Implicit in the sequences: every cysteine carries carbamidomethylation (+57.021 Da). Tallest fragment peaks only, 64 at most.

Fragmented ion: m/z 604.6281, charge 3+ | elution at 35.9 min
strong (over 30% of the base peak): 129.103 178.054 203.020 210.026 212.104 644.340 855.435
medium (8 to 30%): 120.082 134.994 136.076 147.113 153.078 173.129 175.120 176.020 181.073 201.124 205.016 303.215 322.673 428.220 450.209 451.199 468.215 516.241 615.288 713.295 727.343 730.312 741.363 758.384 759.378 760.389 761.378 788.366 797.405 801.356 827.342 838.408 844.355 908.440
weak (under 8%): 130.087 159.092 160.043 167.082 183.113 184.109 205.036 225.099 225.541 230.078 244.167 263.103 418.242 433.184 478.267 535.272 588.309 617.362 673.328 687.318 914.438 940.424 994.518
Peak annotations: y1 +K at 147.11 | y2 +R at 303.22 | y3 +D at 418.24 | y5 +PE at 644.34 | y5^2 at 322.67 | y6 +N at 758.38 | y7 +P at 855.44 | y7^2 at 428.22 | b1 +[+43.0058]-H at 181.07 | b5 at 615.29 | b6 +D at 730.31 | b7 +N at 844.36 | y1-H2O at 129.10 | y1-NH3 at 130.09 | y7-NH3 at 838.41 | b4-H2O at 450.21 | b7-NH3 at 827.34 | b8-NH3 at 940.42 | a1 at 153.08 | int. TV-CO at 173.13 | int. TV-H2O at 183.11 | int. PN-CO at 184.11 | int. TV at 201.12 | int. PN at 212.10 | int. DN at 230.08 | int. FD at 263.10 | imm F at 120.08
Match: [+43.0058]-HSTVFDNLPNPEDRK (toss-up, 60%)

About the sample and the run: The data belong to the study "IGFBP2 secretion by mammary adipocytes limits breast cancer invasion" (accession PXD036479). Organism: Homo sapiens. Enzyme: trypsin. Acquired on Q Exactive HF with HCD.